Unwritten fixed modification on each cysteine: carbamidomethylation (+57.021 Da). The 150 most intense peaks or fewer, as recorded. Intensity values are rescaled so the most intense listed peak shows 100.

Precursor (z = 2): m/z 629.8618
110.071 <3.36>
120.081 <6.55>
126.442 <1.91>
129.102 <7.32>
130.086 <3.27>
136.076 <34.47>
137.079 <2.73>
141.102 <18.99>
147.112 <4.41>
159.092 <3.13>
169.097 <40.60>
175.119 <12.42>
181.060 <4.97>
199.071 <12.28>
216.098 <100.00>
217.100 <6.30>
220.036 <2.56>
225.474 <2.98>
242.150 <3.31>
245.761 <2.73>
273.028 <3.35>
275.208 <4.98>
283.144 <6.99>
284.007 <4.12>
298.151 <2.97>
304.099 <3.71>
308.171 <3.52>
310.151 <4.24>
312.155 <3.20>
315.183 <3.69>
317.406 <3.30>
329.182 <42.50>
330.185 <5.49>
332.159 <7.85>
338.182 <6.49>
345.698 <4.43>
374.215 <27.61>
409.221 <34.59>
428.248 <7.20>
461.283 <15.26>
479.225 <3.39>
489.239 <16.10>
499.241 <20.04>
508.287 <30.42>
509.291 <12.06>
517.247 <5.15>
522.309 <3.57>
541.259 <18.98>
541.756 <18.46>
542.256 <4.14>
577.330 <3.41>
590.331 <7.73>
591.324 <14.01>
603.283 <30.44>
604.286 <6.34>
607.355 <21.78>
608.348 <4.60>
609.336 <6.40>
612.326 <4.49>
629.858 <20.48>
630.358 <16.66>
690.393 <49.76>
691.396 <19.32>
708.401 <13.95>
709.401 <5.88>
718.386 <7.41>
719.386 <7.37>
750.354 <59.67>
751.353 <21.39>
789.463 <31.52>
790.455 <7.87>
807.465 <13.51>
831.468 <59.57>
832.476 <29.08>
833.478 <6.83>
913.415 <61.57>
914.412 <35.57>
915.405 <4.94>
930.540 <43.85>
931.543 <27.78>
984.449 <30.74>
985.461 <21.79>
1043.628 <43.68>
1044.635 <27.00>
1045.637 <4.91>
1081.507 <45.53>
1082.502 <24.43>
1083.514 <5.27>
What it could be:
1) SQLVLQEWKK, 0.99
Modifications: none
Elemental formula: C58H95N15O16
Calculated mass: 1257.7081 Da
Backbone bonds with an ion: 8 of 9
Protein: 5'-nucleotidase domain-containing protein 3 (NT5DC3, Q86UY8)
Taxon: Homo sapiens
Observed mass: 1257.709 Da
Residues the ladder does not order: S1-Q2
Peaks accounted for:
129.102 → y1-H2O
130.086 → y1-NH3
147.112 → y1
159.092 → imm(W)
199.071 → b2-NH3
216.098 → b2
217.100 → b2 M+1
275.208 → y2
312.155 → b3-NH3
329.182 → b3
330.185 → b3 M+1
428.248 → b4
461.283 → y3
522.309 → y8++
577.330 → y9-H2O++
590.331 → y4
629.858 → parent++
630.358 → parent++ M+1
718.386 → y5
831.468 → y6
832.476 → y6 M+1
833.478 → y6 M+2
930.540 → y7
931.543 → y7 M+1
1043.628 → y8
1044.635 → y8 M+1
1045.637 → y8 M+2

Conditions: The sample originates from Homo sapiens. The method of fragmentation was HCD.